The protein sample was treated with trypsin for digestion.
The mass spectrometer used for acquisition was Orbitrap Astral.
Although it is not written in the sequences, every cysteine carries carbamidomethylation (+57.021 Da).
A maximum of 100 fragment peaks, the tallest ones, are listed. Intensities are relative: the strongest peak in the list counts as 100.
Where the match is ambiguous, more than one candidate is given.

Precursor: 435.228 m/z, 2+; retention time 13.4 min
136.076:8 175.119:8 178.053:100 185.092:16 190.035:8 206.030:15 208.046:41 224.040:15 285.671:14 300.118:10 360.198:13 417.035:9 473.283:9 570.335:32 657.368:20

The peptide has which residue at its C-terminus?
Arginine [R].

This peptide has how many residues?
The peptide is 8 residues long.

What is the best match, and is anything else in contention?
1. DPSPLQGR	99%

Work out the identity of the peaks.
m/z 175.119: y(1)
m/z 360.198: y(3)
m/z 473.283: y(4)
m/z 570.335: y(5)
m/z 285.671: y(5) 2+
m/z 657.368: y(6)
m/z 300.118: b(3)
m/z 185.092: a(2)

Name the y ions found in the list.
y1, y3, y4, y5 and y6.

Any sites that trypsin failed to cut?
Missed cleavages: none.

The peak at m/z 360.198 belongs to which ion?
The ion y(3) accounts for m/z 360.198: the last 3 residues (QGR), charge 1+.

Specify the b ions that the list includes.
b3.